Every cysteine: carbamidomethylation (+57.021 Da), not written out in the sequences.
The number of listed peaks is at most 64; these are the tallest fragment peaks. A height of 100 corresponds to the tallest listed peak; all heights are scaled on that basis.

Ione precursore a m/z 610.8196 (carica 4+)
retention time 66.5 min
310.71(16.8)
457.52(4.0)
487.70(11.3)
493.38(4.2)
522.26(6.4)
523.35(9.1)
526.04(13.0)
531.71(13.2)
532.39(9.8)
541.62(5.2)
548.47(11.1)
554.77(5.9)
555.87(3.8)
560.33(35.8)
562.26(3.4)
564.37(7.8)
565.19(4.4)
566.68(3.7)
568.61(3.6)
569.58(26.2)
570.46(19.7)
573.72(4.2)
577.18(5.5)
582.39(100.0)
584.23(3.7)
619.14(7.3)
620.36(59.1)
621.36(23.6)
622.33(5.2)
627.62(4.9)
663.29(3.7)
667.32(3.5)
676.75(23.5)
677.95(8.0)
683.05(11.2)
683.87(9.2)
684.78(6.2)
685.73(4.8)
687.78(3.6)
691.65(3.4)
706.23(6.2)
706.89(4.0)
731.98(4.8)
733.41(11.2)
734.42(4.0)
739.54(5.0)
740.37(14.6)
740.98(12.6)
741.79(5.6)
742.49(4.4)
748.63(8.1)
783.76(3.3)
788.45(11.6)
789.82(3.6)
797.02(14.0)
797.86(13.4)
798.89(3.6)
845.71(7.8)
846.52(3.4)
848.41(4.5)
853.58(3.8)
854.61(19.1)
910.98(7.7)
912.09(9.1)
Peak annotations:
- y5(2+), 310.71
- y4, 523.35
- y5, 620.36
- y5 iso1, 621.36
- b12(2+), 676.75
- y6, 733.41
- y6 iso1, 734.42
- b13(2+), 740.37
- b14(2+), 797.02
- y7, 848.41
- b15(2+), 854.61
Top hit: DPERSPSERPSLKIDIPANRY, probability 90%
Theoretical neutral mass: 2439.2506 Da
Backbone bonds with an ion: 6 of 20
Protein: Phenylalanine--tRNA ligase beta subunit (frs1, O42849)
Observed mass: 2439.249 Da

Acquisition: The sample was taken from Schizosaccharomyces pombe OY26. Conditions of this sample: strain: oy26; material: whole cell lysate; extract: in-gel digest with AspN. For digestion, Asp-N was used. Instrument: LTQ Orbitrap Elite (fragmentation by CID). Fragment m/z values are accurate only to about 0.5.